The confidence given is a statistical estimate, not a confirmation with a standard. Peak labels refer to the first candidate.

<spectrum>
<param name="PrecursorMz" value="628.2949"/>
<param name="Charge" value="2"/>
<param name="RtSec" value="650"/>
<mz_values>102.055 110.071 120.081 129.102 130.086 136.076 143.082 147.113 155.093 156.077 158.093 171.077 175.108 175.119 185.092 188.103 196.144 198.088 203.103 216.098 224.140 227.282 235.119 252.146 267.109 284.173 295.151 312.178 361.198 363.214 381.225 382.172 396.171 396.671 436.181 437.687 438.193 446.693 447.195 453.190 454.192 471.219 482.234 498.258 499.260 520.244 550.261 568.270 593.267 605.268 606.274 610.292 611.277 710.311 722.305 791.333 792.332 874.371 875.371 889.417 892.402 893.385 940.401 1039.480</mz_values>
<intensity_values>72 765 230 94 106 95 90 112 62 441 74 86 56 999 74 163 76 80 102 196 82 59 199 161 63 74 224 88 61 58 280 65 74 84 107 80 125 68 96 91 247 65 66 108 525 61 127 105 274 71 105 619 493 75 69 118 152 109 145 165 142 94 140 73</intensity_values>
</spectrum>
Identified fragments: 147.113 is y1 +K; 710.311 is y6; 940.401 is y8 +TE; 203.103 is b2 +TT; 129.102 is y1-18; 130.086 is y1-17; 185.092 is b2-18; 175.108 is a2; 102.055 is imm E; 136.076 is imm Y
Possible peptides:
#1 TTITEYNNDGK | 0.90
Formula: C52H82N14O22; Error: +1.9 ppm; Cleavages seen: 4 of 10; Neutral mass: 1254.575 Da; Residues whose order the peaks leave open: T4-E5, Y6-G10

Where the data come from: Protease: trypsin. Fragment ions were generated by HCD.